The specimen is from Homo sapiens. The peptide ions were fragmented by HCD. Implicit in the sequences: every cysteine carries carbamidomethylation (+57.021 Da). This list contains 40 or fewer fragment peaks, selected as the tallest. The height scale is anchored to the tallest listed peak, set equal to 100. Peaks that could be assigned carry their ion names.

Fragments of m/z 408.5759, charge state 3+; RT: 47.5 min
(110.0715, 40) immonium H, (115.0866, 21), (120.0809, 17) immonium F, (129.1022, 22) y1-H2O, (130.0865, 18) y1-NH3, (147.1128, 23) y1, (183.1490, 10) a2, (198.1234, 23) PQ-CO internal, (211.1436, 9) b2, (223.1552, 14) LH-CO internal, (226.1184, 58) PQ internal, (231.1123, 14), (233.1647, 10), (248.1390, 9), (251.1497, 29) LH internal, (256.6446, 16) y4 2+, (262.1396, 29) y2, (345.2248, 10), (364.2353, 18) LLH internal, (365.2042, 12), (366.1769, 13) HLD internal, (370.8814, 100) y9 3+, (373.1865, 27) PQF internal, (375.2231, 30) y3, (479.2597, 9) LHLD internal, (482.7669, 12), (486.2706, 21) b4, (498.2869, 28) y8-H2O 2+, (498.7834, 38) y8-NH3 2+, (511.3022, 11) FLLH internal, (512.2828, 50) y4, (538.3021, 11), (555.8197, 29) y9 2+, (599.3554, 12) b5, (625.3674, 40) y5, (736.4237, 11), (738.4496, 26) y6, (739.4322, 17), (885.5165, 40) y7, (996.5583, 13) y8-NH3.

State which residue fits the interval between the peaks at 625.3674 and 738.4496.
Between the peaks lies a gap of 113.0822, matching leucine or isoleucine (L/I), for which the residue mass is 113.0841.

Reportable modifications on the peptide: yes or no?
Nope.

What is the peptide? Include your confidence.
* LPQFLLHLDK (confidence 99%)